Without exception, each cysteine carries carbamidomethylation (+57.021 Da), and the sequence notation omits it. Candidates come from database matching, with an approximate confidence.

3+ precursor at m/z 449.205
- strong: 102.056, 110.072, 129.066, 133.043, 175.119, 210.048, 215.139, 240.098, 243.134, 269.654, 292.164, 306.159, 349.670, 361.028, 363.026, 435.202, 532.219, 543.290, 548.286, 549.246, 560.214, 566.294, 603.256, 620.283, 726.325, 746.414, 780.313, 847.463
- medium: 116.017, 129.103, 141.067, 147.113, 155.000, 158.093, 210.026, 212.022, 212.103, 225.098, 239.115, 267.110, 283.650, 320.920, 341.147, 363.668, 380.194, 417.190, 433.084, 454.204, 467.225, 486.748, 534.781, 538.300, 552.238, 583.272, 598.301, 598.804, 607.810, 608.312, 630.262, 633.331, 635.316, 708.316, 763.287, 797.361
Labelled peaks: y1 +R at 175.119, y2 +M at 306.159, y3 +E at 435.202, y4 +N at 549.246, y5 +A at 620.283, y6 +C at 780.313, y9(2+) +HSV at 552.238, b2 +LE at 243.134, b3 +H at 380.194, b4 +S at 467.225, b5 +V at 566.294, b5(2+) at 283.650, b6 +C at 726.325, b6(2+) at 363.668, b7 +A at 797.361, y1-NH3 at 158.093, y3-H2O at 417.190, y4-NH3 at 532.219, y5-NH3 at 603.256, y6-NH3 at 763.287, b5-H2O at 548.286, b6-H2O at 708.316, a2 at 215.139, a5 at 538.300, internal-HS at 225.098, internal-EH-CO at 239.115, internal-EH at 267.110, imm. E at 102.056, imm. H at 110.072, imm. C(cam) at 133.043
Top candidate: LEHSVCANEMR 99%
Modified residues: only the fixed ones
Monoisotopic mass: 1344.5915 Da
Bond coverage: 9 of 10
Species: Homo sapiens
Observed mass: 1344.593 Da
Order taken from the database: L1-E2

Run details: Species sampled: Homo sapiens. U2OS cells expressing lysine-deficient tagged SUMO; SUMO conjugates purified, digested, SUMO-modified peptides enriched and analysed unfractionated and in fractions by nanoLC-MS/MS on a Q Exactive HF. Recorded for this sample: strain: U2OS; material: cells; method: Q Exactive HF; fraction: F1. Peptides were produced with trypsin as the protease. Peptide fragmentation: HCD.